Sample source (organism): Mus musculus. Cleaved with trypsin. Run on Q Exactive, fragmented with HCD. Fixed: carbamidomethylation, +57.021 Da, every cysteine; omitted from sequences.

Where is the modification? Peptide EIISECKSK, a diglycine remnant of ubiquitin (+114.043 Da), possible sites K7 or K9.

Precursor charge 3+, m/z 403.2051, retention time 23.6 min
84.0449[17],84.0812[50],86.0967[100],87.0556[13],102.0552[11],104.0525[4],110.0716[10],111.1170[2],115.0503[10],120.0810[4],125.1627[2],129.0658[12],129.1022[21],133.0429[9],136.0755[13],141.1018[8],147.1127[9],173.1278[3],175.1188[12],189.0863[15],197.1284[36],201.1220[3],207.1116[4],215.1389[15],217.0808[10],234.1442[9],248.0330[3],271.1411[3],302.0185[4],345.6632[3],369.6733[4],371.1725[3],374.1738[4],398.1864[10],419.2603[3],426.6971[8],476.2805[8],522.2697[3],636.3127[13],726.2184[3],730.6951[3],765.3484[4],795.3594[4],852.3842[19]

The modified residue is K7: EIISECK(+114.04)SK. Ion(s) y1 at 147.1127 and y2 at 234.1442: match for K7, no match for K9.

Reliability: 99%
Marked peaks: 147.11 -> y1 | 234.14 -> y2 | 476.28 -> y3 | 636.31 -> y4 | 765.35 -> y5 | 852.38 -> y6 | 426.70 -> y6²⁺ | 129.10 -> y1-H2O | 374.17 -> y5-H2O²⁺ | 102.06 -> a1 | 215.14 -> a2 | 84.04 -> immonium E-H2O | 84.08 -> immonium K-NH3 | 86.10 -> immonium L/I | 133.04 -> immonium C(cam)